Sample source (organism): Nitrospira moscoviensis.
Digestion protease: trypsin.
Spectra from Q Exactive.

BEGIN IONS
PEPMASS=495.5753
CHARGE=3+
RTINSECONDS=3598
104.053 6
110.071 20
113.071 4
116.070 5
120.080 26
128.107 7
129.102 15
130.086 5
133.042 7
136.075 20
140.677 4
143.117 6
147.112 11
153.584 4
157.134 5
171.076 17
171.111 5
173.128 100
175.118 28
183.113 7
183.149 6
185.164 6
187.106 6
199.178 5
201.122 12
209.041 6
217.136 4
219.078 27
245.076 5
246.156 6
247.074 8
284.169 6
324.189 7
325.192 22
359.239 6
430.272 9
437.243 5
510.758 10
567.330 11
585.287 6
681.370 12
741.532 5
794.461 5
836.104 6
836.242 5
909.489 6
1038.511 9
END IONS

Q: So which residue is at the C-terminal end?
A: Arginine [R].

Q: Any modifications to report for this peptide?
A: None to report.

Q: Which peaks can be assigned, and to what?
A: imm M at 104.053, imm H at 110.071, a2 at 173.128, y1 at 175.118, b2-H2O at 183.113, b2 at 201.122, int(DM-CO) at 219.078, int(ED) at 245.076, y2 at 246.156, int(DM) at 247.074, y5++ at 284.169, y3 at 359.239, y4 at 430.272, y9-H2O++ at 510.758, y5 at 567.330, y10++ at 585.287, y6 at 681.370, y7 at 794.461, y8 at 909.489, y9 at 1038.511

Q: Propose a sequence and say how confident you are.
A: SIDMEDLNHALAR (confidence 0.99)

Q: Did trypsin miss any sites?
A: No missed sites.